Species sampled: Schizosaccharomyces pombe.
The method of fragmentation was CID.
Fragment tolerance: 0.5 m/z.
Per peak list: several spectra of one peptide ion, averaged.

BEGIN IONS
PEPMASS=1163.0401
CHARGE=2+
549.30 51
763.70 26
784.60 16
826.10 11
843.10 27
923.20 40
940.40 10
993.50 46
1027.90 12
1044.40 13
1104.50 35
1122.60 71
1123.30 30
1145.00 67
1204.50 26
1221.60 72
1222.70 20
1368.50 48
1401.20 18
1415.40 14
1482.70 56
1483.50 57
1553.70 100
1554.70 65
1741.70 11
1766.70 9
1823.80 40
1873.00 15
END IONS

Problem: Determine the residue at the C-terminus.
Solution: K (lysine).

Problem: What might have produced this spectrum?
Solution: GVDDDGNVANFVETETILDSSK - almost certain, 99%

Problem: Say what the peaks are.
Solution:
  549.30 y5
  763.70 y7 +TI
  993.50 y9 +TE
  1122.60 y10 +E
  1221.60 y11 +V
  1368.50 y12 +F
  1482.70 y13 +N
  1553.70 y14 +A
  1766.70 y16 +NV
  1823.80 y17 +G
  1027.90 y19^2 +DD
  843.10 b9
  1104.50 b11 +NF
  1204.50 y11-17
  826.10 b9-17
  940.40 b10-17
  1415.40 b14-18
  1873.00 b18-17
  1222.70 y11 13C
  1554.70 y14 13C